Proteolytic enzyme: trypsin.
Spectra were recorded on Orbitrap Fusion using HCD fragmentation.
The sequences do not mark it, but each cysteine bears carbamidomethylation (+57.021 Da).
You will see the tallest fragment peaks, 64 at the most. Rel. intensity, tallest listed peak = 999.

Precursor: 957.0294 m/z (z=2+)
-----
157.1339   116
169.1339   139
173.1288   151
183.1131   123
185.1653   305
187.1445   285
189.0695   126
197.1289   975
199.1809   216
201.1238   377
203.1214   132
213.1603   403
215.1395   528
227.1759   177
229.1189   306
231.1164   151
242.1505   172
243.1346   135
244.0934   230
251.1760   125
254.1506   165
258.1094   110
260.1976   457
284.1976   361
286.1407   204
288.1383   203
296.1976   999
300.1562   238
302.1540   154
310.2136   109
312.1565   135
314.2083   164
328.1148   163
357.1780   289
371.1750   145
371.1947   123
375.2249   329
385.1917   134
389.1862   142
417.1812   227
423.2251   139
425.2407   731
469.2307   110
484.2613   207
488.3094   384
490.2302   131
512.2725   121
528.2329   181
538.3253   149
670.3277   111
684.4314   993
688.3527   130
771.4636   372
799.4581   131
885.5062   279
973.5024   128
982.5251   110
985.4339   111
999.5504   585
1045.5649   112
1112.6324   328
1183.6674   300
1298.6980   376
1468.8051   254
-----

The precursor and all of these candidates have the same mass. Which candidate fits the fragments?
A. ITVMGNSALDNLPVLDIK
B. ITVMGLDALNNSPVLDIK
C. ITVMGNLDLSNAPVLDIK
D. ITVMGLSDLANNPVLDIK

B: ITVMGLDALNNSPVLDIK.

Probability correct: 99%
Peak assignments: int TV-CO (173.1288); int TV-H2O (183.1131); int VL-CO (185.1653); a2 (187.1445); int MG (189.0695); b2-H2O (197.1289); int TV (201.1238); int VM-CO (203.1214); int VL (213.1603); b2 (215.1395); int LD (229.1189); int VM (231.1164); y2 (260.1976); int GLD (286.1407); int VMG (288.1383); b3-H2O (296.1976); int LDA (300.1562); int MGL (302.1540); int PVL (310.2136); b3 (314.2083); int GLDA (357.1780); y3 (375.2249); int TVMG (389.1862); int MGLD (417.1812); int PVLD (425.2407); b5-H2O (484.2613); y4 (488.3094); int PVLDI (538.3253); y6 (684.4314); y7 (771.4636); y8 (885.5062); y9-NH3 (982.5251); y9 (999.5504); y10 (1112.6324); y11 (1183.6674); y12 (1298.6980); y14 (1468.8051)